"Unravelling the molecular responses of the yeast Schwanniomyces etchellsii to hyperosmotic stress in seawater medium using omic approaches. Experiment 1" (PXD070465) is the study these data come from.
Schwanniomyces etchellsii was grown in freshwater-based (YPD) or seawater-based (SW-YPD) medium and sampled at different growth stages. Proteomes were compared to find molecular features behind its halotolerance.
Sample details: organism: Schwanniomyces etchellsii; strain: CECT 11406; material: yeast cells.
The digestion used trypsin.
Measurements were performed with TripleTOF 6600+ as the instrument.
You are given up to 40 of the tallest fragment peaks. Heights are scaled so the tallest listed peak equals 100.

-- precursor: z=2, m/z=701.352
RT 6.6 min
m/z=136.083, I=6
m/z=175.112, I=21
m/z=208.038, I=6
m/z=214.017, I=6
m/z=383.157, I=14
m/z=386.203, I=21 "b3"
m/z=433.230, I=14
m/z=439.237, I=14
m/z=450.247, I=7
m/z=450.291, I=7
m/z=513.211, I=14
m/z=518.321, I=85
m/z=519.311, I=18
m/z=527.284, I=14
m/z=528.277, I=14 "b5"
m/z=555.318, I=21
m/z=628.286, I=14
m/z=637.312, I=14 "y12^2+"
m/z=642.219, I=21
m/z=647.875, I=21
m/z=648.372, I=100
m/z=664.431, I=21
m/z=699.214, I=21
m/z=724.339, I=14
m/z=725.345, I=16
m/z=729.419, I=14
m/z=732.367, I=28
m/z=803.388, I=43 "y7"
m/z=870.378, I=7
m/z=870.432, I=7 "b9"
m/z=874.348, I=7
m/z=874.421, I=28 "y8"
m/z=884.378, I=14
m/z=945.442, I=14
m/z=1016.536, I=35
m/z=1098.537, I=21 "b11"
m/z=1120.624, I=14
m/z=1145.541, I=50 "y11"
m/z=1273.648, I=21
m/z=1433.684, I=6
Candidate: KQEAAAAAEVEER
How sure: 0.99
Intensity explained: 24% | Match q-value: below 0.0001